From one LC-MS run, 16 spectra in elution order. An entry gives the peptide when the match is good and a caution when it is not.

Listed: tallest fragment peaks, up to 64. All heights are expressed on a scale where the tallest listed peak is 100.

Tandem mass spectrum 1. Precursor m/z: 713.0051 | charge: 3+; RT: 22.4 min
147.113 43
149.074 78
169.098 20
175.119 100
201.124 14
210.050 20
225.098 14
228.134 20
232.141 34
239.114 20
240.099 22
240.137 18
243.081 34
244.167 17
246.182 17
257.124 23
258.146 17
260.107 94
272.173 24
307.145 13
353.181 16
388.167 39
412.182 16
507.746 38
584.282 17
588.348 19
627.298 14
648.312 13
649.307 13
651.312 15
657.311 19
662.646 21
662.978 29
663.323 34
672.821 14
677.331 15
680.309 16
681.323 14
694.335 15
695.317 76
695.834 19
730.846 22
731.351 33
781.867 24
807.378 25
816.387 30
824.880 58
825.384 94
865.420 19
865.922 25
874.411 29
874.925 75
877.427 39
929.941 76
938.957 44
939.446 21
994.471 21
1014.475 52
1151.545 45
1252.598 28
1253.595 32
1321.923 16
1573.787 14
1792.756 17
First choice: MQQVSTAHTHHC[Carbamidomethyl]ETQAIR selected as M+2 [very strong, 99%]
PTMs: carbamidomethylation on C12
Chemical formula: C86H139N31O29S2
Intensity explained: 55%
Protein match: Transmembrane GTPase fzo-1 (fzo-1, Q23424)
Protein positions: 686-703
Organism: Caenorhabditis elegans
Annotated peaks: y1 175.119, int QV 228.134, int HT 239.114, b2-NH3 243.081, int QQ 257.124, b2 260.107, b3 388.167, y8^2+ 507.746, y5 588.348, b6-H2O 657.311, y11^2+ 695.317, y12^2+ 730.846, y12^2+ 13C 731.351, y14-NH3^2+ 816.387, y14^2+ 824.880, y14^2+ 13C 825.384, y15-H2O^2+ 865.420, y15-NH3^2+ 865.922, y15^2+ 874.411, y7 877.427, y16-NH3^2+ 929.941, y8 1014.475, y9 1151.545, y10 1252.598, y10 13C 1253.595

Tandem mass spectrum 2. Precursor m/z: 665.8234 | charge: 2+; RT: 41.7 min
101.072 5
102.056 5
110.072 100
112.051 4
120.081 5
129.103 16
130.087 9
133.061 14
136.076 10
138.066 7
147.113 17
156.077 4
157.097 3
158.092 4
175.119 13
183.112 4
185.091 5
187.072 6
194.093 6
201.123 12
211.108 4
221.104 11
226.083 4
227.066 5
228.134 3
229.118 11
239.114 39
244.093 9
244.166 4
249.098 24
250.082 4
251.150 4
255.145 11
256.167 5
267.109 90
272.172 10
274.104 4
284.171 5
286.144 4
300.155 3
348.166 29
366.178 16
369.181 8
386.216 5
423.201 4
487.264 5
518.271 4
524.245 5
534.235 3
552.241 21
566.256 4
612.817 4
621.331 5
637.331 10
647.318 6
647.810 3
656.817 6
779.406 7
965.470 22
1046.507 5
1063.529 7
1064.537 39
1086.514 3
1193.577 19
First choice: no peptide assigned

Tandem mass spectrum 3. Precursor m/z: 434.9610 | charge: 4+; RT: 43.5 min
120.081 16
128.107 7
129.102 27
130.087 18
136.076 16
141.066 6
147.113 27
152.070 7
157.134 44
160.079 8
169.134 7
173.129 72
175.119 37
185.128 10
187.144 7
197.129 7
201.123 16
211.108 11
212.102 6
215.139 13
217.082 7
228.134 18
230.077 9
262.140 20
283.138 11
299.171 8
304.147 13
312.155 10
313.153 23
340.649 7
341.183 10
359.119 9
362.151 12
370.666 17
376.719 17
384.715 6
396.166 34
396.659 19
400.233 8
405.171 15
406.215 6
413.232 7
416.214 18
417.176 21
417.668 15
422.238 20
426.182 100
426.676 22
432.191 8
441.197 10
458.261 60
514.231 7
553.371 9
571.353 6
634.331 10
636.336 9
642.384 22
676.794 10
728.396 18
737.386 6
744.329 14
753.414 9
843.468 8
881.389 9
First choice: TVAINDELHTEHSDR [strong, 90%]
PTMs: none
Chemical formula: C71H113N23O28
Intensity explained: 17%
Protein match: NADPH--cytochrome P450 reductase (emb-8, Q09590)
Protein positions: 276-290
Organism: Caenorhabditis elegans
Annotated peaks: a2 173.129, y1 175.119, b2 201.123, y7-H2O^2+ 432.191, y7^2+ 441.197, y11^2+ 676.794, y6 744.329, y7 881.389

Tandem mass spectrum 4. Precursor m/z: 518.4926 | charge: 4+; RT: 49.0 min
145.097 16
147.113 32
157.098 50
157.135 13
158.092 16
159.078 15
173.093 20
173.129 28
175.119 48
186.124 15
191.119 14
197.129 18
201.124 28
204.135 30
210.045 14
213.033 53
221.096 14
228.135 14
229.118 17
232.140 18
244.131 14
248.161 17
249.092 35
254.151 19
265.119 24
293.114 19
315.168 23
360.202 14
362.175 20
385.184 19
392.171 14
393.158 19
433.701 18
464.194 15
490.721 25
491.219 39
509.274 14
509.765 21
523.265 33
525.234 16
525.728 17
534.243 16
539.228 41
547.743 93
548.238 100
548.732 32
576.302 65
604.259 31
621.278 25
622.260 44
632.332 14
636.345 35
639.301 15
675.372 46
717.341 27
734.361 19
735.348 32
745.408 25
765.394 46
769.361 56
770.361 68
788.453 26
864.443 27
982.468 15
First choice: TGVHHYNGNN[Deamidated]IELGTAC[Carbamidomethyl]GR [very weak, 20%] or TGVHHYN[Deamidated]GNNIELGTAC[Carbamidomethyl]GR [very weak, 5%] or TGVHHYNGN[Deamidated]NIELGTAC[Carbamidomethyl]GR [very weak, 5%]
Positional isomers that this scan does not fully resolve.
Annotated peaks for the leading candidate: y1-NH3 158.092, b2 159.078, y1 175.119, y2 232.140, y3 392.171, b8^2+ 433.701, b9^2+ 490.721, b10-H2O^2+ 539.228, b10^2+ 548.238, y6-NH3 604.259, y6 621.278, y7-NH3 717.341, y7 734.361

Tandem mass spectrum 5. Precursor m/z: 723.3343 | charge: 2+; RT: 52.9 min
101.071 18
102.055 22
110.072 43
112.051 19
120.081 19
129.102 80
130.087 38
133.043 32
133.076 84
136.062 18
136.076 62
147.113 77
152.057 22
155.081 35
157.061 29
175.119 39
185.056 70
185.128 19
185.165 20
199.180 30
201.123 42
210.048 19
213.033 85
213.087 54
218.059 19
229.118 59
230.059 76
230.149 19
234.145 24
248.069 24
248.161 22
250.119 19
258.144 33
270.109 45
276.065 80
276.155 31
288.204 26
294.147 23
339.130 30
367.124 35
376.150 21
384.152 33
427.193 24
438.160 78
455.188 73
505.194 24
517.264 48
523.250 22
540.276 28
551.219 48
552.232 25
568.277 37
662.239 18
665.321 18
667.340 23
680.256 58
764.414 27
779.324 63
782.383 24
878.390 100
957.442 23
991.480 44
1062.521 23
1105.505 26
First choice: PGDNAIVVEC[Carbamidomethyl]DEK [very strong, 99%]
PTMs: carbamidomethylation on C10
Chemical formula: C59H96N16O24S
Intensity explained: 45%
Protein match: Probable N-acetylgalactosaminyltransferase 9 (gly-9, Q9U2C4)
Protein positions: 553-565
Organism: Caenorhabditis elegans
Annotated peaks: imm(E) 102.055, y1-H2O 129.102, y1-NH3 130.087, imm(C(cam)) 133.043, y1 147.113, b2 155.081, y2-H2O 258.144, b3 270.109, y2 276.155, b4-NH3 367.124, b4 384.152, a5 427.193, b5-NH3 438.160, b5 455.188, y9-NH3^2+ 523.250, a6 540.276, y4 551.219, b6 568.277, y5-H2O 662.239, b7 667.340, y5 680.256, y6 779.324, y7 878.390, y8 991.480, y9 1062.521

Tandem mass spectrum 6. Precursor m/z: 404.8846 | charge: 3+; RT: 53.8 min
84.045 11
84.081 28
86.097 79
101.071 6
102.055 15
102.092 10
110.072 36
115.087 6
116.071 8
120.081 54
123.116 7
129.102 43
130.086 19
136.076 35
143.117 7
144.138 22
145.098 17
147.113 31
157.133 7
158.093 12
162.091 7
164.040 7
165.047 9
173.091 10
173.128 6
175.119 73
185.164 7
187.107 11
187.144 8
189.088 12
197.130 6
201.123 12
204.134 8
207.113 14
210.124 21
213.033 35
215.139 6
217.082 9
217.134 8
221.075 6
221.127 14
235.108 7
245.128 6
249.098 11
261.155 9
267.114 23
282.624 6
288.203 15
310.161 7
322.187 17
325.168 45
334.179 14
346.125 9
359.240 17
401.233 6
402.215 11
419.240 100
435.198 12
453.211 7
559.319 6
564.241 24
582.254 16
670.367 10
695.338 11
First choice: EHK[Carboxymethyl]EIVPFR [moderate, 75%]
Annotated peaks: imm(E-H2O) 84.045, imm(L/I) 86.097, a1 102.055, imm(H) 110.072, imm(F) 120.081, y1-NH3 158.093, y1 175.119, int VP 197.130, y3^2+ 210.124, int PF-CO 217.134, int PF 245.128, b2-H2O 249.098, b4-H2O^2+ 282.624, y2 322.187, y3-H2O 401.233, y3-NH3 402.215, y3 419.240, b3-H2O 435.198, b3 453.211, b4-H2O 564.241, b4 582.254, b5 695.338

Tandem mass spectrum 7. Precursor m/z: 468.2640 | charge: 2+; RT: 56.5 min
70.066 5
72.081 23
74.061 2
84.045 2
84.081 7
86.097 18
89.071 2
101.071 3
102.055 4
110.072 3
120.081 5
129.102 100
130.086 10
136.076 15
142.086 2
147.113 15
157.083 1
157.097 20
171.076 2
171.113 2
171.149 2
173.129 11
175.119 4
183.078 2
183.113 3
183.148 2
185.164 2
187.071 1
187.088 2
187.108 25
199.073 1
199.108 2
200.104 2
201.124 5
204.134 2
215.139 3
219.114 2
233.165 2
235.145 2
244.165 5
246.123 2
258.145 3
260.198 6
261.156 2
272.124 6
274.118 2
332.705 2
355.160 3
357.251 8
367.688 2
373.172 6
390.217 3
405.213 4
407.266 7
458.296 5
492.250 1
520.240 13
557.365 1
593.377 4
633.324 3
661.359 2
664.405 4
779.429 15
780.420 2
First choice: GVDAK[Carboxymethyl]FIK [moderate, 75%]
Annotated peaks: imm(V) 72.081, imm(K-NH3) 84.081, imm(L/I) 86.097, imm(F) 120.081, a2 129.102, y1-NH3 130.086, y1 147.113, b2 157.097, int DA 187.071, int AK[Carboxymethyl] 258.145, y2 260.198, b3 272.124, y5^2+ 332.705, int DAK[Carboxymethyl] 373.172, y6^2+ 390.217, int AK[Carboxymethyl]F 405.213, y3 407.266, int DAK[Carboxymethyl]F 520.240, y5 664.405, y6 779.429

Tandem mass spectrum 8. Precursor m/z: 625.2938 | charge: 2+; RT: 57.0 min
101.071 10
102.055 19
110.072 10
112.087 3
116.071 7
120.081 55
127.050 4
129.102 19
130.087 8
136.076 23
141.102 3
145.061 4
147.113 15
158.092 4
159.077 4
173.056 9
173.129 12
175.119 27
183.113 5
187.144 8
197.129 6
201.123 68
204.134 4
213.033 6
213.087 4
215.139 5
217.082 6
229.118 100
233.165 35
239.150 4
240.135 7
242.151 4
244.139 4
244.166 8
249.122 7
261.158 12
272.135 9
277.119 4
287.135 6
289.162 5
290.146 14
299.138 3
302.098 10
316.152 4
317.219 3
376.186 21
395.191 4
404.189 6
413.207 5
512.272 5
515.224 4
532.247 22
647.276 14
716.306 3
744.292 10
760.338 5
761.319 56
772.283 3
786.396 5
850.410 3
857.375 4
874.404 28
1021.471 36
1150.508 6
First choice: VEFINDQN[Deamidated]NR [weak, 60%] or VEFINDQNN[Deamidated]R [very weak, 35%]
Positional isomers that this scan does not fully resolve.
Protein match: Small ribosomal subunit protein eS28 (rps-28, Q95Y04)
Protein positions: 27-36
Organism: Caenorhabditis elegans
Annotated peaks for the leading candidate: imm(Q) 101.071, imm(E) 102.055, imm(R-NH3) 112.087, imm(F) 120.081, y1-NH3 158.092, y1 175.119, a2 201.123, b2 229.118, int FI-CO 233.165, int EF-CO 249.122, int FI 261.158, y2-NH3 272.135, int EF 277.119, y2 289.162, b3 376.186, y3 404.189, y4-NH3 515.224, y4 532.247, y5 647.276, y6-NH3 744.292, y6 761.319, y7-NH3 857.375, y7 874.404, y8 1021.471, y9 1150.508

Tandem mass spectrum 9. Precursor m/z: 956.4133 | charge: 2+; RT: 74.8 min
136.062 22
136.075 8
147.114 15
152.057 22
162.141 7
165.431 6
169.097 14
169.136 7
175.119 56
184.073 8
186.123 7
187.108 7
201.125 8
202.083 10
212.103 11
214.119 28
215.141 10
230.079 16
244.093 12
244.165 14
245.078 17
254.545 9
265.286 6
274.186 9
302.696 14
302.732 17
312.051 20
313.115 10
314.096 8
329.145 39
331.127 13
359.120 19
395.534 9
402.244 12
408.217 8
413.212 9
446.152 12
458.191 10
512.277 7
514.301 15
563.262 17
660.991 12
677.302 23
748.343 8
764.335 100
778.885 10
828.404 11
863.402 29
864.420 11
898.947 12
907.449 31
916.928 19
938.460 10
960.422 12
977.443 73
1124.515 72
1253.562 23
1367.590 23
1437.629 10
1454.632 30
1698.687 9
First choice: VNDESNEFNVSNC[Carbamidomethyl]Q[Deamidated]VR [moderate, 70%] or VNDESNEFNVSN[Deamidated]C[Carbamidomethyl]QVR [very weak, 30%]
Positional isomers that this scan does not fully resolve.
Protein match: Alanine--tRNA ligase, cytoplasmic (aars-2, O01541)
Protein positions: 555-570
Organism: Caenorhabditis elegans
Annotated peaks for the leading candidate: int VS-H2O 169.097, y1 175.119, int SN-H2O 184.073, a2 186.123, int VS 187.108, int SN 202.083, b2 214.119, int ND 230.079, int NE 244.093, int DE 245.078, y2 274.186, int ESN-H2O 313.115, b3 329.145, int ESN 331.127, int NDE 359.120, int NDES 446.152, b4 458.191, y4 563.262, y5 677.302, y6 764.335, y7 863.402, y8-NH3 960.422, y8 977.443, y9 1124.515, y10 1253.562, y11 1367.590, y12-NH3 1437.629, y12 1454.632, y14 1698.687

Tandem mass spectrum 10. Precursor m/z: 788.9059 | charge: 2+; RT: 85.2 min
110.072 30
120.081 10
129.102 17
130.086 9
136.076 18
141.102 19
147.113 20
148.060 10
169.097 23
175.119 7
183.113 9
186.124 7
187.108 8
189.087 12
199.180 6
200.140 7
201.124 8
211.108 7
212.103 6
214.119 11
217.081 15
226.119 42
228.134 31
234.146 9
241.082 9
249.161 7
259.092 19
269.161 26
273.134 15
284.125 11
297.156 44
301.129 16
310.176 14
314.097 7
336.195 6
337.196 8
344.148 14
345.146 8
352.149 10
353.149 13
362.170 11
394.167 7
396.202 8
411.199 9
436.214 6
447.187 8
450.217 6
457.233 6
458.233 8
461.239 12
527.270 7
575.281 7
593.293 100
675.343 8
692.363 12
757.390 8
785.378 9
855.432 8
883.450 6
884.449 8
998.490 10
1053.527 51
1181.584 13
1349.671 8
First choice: HYLTAANELITDSK selected as M+1 [moderate, 70%]
Annotated peaks: imm(H) 110.072, y1-H2O 129.102, y1-NH3 130.086, imm(Y) 136.076, y1 147.113, y2 234.146, a2 273.134, b2 301.129, b3-H2O 396.202, y4 450.217

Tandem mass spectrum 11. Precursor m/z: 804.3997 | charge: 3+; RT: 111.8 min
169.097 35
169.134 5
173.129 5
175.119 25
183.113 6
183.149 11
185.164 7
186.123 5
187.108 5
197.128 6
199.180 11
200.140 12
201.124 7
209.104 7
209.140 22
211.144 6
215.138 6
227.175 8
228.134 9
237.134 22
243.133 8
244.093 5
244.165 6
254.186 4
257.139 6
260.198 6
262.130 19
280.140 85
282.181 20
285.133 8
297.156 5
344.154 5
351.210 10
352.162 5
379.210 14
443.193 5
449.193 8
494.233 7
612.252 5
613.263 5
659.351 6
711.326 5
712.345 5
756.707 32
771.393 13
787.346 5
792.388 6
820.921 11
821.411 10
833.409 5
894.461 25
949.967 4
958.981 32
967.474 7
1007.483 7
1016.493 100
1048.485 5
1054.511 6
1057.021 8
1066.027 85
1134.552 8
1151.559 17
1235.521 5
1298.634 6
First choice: AAHVDEFVSRFPSGYSTVVGER selected as M+1 [very strong, 99%]
PTMs: none
Chemical formula: C107H160N30O34
Intensity explained: 73%
Protein match: Mitochondrial potassium channel ATP-binding subunit (haf-6, Q9BL17)
Protein positions: 540-561
Organism: Caenorhabditis elegans
Annotated peaks: int VS-H2O 169.097, int TV-CO 173.129, y1 175.119, int TV-H2O 183.113, int VS 187.108, int TV 201.124, int AH 209.104, int HV-CO 209.140, int HV 237.134, b3-H2O 262.130, b3 280.140, y3-NH3 344.154, int HVD 352.162, b4 379.210, b5 494.233, y20^3+ 756.707, y14^2+ 771.393, y15^2+ 820.921, y16^2+ 894.461, y17-H2O^2+ 949.967, y17^2+ 958.981, y9 967.474, y18-H2O^2+ 1007.483, y18^2+ 1016.493, y10 1054.511, y19-H2O^2+ 1057.021, y19^2+ 1066.027, y20^2+ 1134.552, y11 1151.559, y12 1298.634

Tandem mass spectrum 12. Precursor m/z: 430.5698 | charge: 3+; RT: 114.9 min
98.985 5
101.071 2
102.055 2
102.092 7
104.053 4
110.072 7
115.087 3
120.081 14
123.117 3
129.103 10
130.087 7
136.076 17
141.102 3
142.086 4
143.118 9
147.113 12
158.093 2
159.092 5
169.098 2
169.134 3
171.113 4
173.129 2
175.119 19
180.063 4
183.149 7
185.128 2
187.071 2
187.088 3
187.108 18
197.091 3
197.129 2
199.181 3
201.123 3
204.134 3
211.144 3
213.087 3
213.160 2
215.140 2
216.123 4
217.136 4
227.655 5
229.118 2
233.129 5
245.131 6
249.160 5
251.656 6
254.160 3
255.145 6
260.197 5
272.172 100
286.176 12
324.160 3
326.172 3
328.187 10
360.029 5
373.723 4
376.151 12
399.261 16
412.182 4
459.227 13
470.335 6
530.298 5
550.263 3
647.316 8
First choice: VK[Carboxymethyl]IMLPYDPR [moderate, 75%]
Annotated peaks: imm(M) 104.053, imm(Y) 136.076, y1-NH3 158.093, y1 175.119, int LP-CO 183.149, int LP 211.144, int DP 213.087, int IM-CO 217.136, int IM 245.131, y2-H2O 254.160, y2-NH3 255.145, y2 272.172, b2 286.176, y5^2+ 324.160, int PYD 376.151, b3 399.261, b4 530.298, y4 550.263, y5 647.316

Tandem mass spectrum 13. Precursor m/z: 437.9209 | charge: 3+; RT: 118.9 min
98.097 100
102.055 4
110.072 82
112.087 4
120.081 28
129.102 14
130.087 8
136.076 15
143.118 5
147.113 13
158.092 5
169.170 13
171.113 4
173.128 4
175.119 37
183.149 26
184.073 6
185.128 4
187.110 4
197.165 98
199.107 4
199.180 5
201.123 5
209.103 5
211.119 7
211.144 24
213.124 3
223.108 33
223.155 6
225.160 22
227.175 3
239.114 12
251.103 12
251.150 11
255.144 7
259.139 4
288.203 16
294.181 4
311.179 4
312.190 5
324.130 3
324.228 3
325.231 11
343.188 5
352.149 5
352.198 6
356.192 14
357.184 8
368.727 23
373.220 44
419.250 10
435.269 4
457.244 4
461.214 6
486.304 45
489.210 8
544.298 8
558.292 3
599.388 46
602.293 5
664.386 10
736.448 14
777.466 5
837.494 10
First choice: [Delta:H(2)C(2)]-VVSYTHLLPTR [strong, 85%]
PTMs: an acetaldehyde adduct on the N-terminus
Intensity explained: 80%
Protein match: Large ribosomal subunit protein eL27 (rpl-27, P91914)
Protein positions: 74-84
Organism: Caenorhabditis elegans
Annotated peaks: a1 98.097, imm(H) 110.072, imm(R-NH3) 112.087, imm(Y) 136.076, y1-NH3 158.092, int PT-CO 171.113, y1 175.119, int LP-CO 183.149, int VS 187.110, a2 197.165, int PT 199.107, int LL-CO 199.180, int TH-CO 211.119, int LP 211.144, int SY-CO 223.108, int HL-CO 223.155, b2 225.160, int LL 227.175, int TH 239.114, int SY 251.103, int HL 251.150, y2-NH3 259.139, b3-H2O 294.181, b3 312.190, int LLP 324.228, int SYT 352.149, int THL 352.198, y3-NH3 356.192, b6^2+ 357.184, y6^2+ 368.727, y3 373.220, y7^2+ 419.250, b4-H2O 457.244, y4 486.304, int SYTH 489.210, y9^2+ 544.298, b5-H2O 558.292, y5 599.388, y6 736.448, y7 837.494

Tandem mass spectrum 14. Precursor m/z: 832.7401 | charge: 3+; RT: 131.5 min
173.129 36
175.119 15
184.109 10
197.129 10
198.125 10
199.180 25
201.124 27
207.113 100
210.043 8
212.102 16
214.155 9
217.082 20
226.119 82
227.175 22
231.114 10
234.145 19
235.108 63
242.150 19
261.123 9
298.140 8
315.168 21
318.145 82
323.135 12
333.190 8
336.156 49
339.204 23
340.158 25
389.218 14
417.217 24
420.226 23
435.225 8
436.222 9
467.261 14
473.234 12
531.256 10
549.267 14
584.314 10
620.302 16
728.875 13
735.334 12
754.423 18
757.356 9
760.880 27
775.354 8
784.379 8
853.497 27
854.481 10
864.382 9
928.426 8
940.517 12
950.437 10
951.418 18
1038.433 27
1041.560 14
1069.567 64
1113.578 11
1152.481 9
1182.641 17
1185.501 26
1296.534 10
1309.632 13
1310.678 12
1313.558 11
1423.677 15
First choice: AQIRN[Deamidated]GLVSEIQFSSEDAEWSK selected as M+1 [strong, 85%] or AQ[Deamidated]IRNGLVSEIQFSSEDAEWSK selected as M+1 [very weak, 5%]
PTMs: deamidation on N5
Chemical formula: C108H167N29O39
Intensity explained: 27%
Annotated peaks for the leading candidate: y2 234.145, int IQF 389.218, y3 420.226, y4-H2O 531.256, y4 549.267, b5 584.314, y5 620.302, y6 735.334, b7 754.423, b8 853.497, y7 864.382, b9 940.517, y8 951.418, y9 1038.433, b10 1069.567, b11 1182.641, y10 1185.501, y11-NH3 1296.534, y11 1313.558

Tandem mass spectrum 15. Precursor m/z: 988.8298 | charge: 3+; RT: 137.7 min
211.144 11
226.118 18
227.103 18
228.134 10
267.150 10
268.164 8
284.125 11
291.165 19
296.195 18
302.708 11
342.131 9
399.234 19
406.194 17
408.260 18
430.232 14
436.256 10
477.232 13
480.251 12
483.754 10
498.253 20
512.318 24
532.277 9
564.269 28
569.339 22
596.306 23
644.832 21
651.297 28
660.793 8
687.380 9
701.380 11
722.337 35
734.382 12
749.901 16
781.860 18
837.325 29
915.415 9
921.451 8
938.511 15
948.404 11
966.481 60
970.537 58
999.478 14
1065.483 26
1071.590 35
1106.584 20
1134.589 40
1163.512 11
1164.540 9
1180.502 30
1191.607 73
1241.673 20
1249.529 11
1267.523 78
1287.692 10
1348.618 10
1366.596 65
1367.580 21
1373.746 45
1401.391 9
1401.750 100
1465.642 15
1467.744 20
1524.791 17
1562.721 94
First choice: RLEIGPGNEPAGPLPVVSDVEDASSADSGK selected as M+1 [very strong, 99%]
PTMs: none
Chemical formula: C125H203N35O48
Intensity explained: 73%
Protein match: TPR_REGION domain-containing protein (CELE_D2005.4, Q93410)
Protein positions: 552-581
Organism: Caenorhabditis elegans
Annotated peaks: int PL 211.144, int PAG 226.118, int EP 227.103, int IGP 268.164, y3 291.165, int PVV 296.195, b3 399.234, y4 406.194, int PAGPL 436.256, y5 477.232, b9^2+ 483.754, int PVVSD 498.253, b4 512.318, b10^2+ 532.277, y6 564.269, b5 569.339, b12^2+ 596.306, b13^2+ 644.832, y7 651.297, b14^2+ 701.380, y8 722.337, b15^2+ 749.901, y16^2+ 781.860, a9 938.511, y10-H2O 948.404, b9 966.481, y21^2+ 999.478, y11 1065.483, b11 1134.589, y12 1180.502, b12 1191.607, y13-H2O 1249.529, y13 1267.523, y14 1366.596, a14 1373.746, b14 1401.750, y15 1465.642, y16 1562.721

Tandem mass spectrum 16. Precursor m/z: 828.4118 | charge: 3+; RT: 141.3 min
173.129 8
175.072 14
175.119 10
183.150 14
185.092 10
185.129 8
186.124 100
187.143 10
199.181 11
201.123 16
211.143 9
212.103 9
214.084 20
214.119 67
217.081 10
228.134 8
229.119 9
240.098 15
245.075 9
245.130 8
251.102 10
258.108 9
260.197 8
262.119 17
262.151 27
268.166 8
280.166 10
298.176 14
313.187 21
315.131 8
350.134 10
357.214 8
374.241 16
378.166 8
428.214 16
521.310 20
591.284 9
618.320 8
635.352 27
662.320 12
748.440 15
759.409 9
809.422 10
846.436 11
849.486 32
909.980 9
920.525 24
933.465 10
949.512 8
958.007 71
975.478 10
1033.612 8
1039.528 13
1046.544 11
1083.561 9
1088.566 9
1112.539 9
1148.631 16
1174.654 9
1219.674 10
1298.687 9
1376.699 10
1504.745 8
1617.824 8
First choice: NVVDYATDEQQADLATLNFNLK selected as M+1 [very strong, 99%]
PTMs: none
Chemical formula: C108H168N28O39
Intensity explained: 55%
Protein match: Signal peptidase complex subunit 3 (spcs-3, P34525)
Protein positions: 50-71
Organism: Caenorhabditis elegans
Annotated peaks: int LA 185.129, a2 186.124, int DL-CO 201.123, b2 214.119, int TD 217.081, int LN 228.134, int DL 229.119, int EQ-H2O 240.098, int EQ 258.108, y2 260.197, int NF 262.119, b3 313.187, int QAD 315.131, int DYA 350.134, y3-NH3 357.214, y3 374.241, int VDY 378.166, b4 428.214, y4 521.310, b5 591.284, y5-NH3 618.320, y5 635.352, b6 662.320, y6 748.440, y7 849.486, y8 920.525, y9 1033.612, y10 1148.631, y11 1219.674

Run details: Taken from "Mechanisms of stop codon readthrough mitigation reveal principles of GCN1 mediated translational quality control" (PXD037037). The study's record names Caenorhabditis elegans and Homo sapiens. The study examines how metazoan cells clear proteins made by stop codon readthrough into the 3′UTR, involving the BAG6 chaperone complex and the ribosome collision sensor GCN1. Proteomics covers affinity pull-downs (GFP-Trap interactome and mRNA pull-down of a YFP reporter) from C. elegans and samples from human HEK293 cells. The enzyme used for digestion was trypsin. Fragment spectra were generated by HCD and measured on Q Exactive HF.